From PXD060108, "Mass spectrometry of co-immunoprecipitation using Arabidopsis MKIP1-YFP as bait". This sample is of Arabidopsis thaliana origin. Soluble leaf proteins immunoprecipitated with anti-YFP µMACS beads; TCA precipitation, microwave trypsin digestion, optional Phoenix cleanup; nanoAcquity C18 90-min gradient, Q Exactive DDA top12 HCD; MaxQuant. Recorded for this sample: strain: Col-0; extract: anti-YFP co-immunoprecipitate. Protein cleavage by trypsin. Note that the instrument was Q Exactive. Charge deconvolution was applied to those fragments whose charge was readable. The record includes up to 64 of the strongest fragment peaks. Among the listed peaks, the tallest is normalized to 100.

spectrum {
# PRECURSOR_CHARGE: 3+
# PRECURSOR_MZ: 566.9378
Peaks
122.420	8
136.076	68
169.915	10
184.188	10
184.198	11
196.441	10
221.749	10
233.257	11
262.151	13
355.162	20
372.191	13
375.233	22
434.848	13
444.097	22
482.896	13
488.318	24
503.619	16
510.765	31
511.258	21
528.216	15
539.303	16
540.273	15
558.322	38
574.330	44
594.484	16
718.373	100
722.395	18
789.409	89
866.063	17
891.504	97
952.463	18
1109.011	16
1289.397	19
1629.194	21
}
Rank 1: QYTPEQYADDLISR (prob. 0.90)
Calculated monoisotopic mass: 1697.7897 Da
Precursor mass error: +1.1 ppm
Share of listed intensity explained: 38%
Backbone bonds with an ion: 5 of 13
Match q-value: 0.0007
Precursor neutral mass: 1697.792 Da
Peak assignments:
Imm-Y: 136.076
y2: 262.151
int. PEQ: 355.162
y3: 375.233
y4: 488.318
y6: 718.373
y7: 789.409